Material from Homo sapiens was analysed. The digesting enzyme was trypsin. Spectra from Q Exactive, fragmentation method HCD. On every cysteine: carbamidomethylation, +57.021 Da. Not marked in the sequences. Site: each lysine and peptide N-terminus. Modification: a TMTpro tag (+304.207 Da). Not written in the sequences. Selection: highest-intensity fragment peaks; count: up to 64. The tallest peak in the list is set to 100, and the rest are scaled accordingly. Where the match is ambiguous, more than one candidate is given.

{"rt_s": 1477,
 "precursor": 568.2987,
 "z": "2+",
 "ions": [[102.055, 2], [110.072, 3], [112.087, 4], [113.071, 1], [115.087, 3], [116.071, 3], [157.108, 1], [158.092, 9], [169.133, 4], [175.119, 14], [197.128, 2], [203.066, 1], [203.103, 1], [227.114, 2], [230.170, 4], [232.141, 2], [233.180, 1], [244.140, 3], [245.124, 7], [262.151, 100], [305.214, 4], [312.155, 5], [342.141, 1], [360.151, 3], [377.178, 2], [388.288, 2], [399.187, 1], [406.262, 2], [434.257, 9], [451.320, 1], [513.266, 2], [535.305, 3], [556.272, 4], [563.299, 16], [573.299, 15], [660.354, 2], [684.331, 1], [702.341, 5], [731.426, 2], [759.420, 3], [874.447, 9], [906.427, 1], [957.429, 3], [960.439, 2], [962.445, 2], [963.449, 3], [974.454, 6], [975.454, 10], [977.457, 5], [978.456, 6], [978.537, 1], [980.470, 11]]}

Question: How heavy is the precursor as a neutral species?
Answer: 1134.583 Da [(m/z − 1.00728) × 2].

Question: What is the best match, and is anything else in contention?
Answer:
#1 EEPVDSR [almost certain, 99%]

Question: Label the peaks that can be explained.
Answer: {"175.119": "y1+", "262.151": "y2+", "377.178": "y3+", "573.299": "y5+", "702.341": "y6+", "434.257": "b1+", "563.299": "b2+", "660.354": "b3+", "759.420": "b4+", "874.447": "b5+", "157.108": "y1-H2O+", "158.092": "y1-NH3+", "244.140": "y2-H2O+", "245.124": "y2-NH3+", "360.151": "y3-NH3+", "556.272": "y5-NH3+", "684.331": "y6-H2O+", "406.262": "a1+", "535.305": "a2+", "731.426": "a4+", "169.133": "int PV-CO", "197.128": "int PV", "203.066": "int DS", "312.155": "int PVD", "399.187": "int PVDS", "102.055": "Imm-E", "112.087": "Imm-R-NH3", "305.214": "tag ion"}

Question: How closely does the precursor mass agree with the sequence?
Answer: The calculated m/z is 568.2994, so the error is -1.2 ppm.

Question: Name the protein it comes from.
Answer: Methyl-CpG-binding protein 2 (MECP2, P51608), residues 472 to 478.

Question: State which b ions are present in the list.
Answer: b1, b2, b3, b4 and b5.

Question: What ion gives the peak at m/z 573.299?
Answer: The ion y5+ gives the peak at m/z 573.299; it corresponds to the last 5 residues (PVDSR), charge 1+.